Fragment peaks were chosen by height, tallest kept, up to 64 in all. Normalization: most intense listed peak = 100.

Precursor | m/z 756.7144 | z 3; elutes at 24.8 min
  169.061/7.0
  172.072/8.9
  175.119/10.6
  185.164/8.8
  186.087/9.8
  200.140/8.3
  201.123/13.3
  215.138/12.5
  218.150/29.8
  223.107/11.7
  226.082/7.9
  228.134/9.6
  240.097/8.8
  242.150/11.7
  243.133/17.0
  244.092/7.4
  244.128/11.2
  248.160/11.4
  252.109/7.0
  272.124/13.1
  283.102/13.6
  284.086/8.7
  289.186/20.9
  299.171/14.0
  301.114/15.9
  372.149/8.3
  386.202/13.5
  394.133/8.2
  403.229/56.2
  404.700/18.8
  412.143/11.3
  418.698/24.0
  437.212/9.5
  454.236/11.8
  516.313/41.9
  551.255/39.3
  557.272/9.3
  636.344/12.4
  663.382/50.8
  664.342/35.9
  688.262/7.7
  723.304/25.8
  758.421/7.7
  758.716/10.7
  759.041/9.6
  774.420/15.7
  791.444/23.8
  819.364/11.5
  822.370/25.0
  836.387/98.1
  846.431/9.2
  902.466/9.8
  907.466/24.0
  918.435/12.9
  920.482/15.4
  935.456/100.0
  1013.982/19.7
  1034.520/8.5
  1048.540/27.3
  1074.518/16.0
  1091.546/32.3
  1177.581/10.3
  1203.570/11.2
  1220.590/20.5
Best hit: LGEHNID(+57.02)VLEGNEQFINAAK 90%
Error: +1.4 ppm; Matched intensity: 79%; Backbone bonds with an ion: 15 of 19; Source protein: Trypsin (P00761); Position in protein: 58-77; Taxon: Sus scrofa; Neutral mass: 2267.121 Da
Fragment annotation:
- y2, 218.150
- y3, 289.186
- y4, 403.229
- y5, 516.313
- y6, 663.382
- y7, 791.444
- y8, 920.482
- y9, 1034.520
- y10, 1091.546
- y11, 1220.590
- b4, 437.212
- b5, 551.255
- b6, 664.342
- b7, 836.387
- b7++, 418.698
- b8, 935.456
- b9, 1048.540
- b10, 1177.581
- y2-H2O, 200.140
- y2-NH3, 201.123
- y4-NH3, 386.202
- y7-NH3, 774.420
- y8-H2O, 902.466
- y10-NH3, 1074.518
- y11-NH3, 1203.570
- b7-NH3, 819.364
- b8-NH3, 918.435
- a6, 636.344
- a8, 907.466
- int(GN), 172.072
- int(NA), 186.087
- int(LE-CO), 215.138
- int(NE-H2O), 226.082
- int(NI), 228.134
- int(LE), 243.133
- int(NE), 244.092
- int(D(+57.02)V-CO), 244.128
- int(HN), 252.109
- int(D(+57.02)V), 272.124
- int(EGN-H2O), 283.102
- int(INA), 299.171
- int(EGN), 301.114
- int(NEQ), 372.149

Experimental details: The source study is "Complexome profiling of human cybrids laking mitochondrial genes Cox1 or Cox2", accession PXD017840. Organism(s): Homo sapiens. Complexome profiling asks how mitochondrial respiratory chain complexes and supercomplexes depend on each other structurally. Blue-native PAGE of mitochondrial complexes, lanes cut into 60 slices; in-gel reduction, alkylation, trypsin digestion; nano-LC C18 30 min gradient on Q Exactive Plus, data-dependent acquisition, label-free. Recorded for this sample: run type: fraction series; strain: 143B osteosarcoma-derived cybrid; genotype: lacking mitochondrial MT-CO2 (Cox2); extract: blue-native gel slice, in-gel tryptic digest; fraction: 30. Digested with trypsin. MS/MS fragmentation: HCD.